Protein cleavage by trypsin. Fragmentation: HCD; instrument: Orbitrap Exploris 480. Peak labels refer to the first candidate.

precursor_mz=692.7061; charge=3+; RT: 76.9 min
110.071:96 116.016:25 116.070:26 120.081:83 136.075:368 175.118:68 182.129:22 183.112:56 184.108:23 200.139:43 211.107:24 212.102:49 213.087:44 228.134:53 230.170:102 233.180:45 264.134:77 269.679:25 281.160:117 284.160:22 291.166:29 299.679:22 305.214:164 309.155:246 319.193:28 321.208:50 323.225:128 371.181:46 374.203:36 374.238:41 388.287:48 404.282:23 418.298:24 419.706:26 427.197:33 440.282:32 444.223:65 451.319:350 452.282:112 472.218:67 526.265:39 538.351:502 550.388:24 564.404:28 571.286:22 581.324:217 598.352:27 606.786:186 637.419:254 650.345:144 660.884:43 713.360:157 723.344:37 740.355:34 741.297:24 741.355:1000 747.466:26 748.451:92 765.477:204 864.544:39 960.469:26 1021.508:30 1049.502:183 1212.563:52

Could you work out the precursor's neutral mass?
2075.096 Da, found by subtracting 1.00728 from the m/z and multiplying the difference by 3.

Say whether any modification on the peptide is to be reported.
Yes. Reportable: a TMTpro tag on the N-terminus, carbamidomethylation on C3 and a TMTpro tag on K12.

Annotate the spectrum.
{"Imm-F": 120.081, "Imm-Y": 136.075, "internal PN-CO": 184.108, "internal VQ-CO": 200.139, "internal PN": 212.102, "internal VQ": 228.134, "y2^2": 269.679, "whole tag": 305.214, "internal PPN": 309.155, "y4-H2O^2": 374.238, "y1": 451.319, "b1": 452.282, "internal PPNY": 472.218, "y2": 538.351, "internal PPNYV": 571.286, "b2": 581.324, "y3": 637.419, "a3": 713.360, "b3-H2O": 723.344, "b3": 741.355, "y4-H2O": 747.466, "y4-NH3": 748.451, "y4": 765.477, "y5": 864.544, "a6": 1021.508, "b6": 1049.502, "b7": 1212.563}

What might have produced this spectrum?
1. (+304.21)-FEC(+57.02)PPNYVQVSK(+304.21) (very strong, 99%)

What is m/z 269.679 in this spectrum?
Peak m/z 269.679 -> y2^2: the last 2 residues (SK), charge 2+.

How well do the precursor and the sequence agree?
The theoretical value, m/z 692.7075, yields a relative error of -2.0 ppm.

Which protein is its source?
Fibulin-2 (FBLN2, P98095), residues 1054 to 1065.

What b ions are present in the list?
b1, b2, b3, b6 and b7.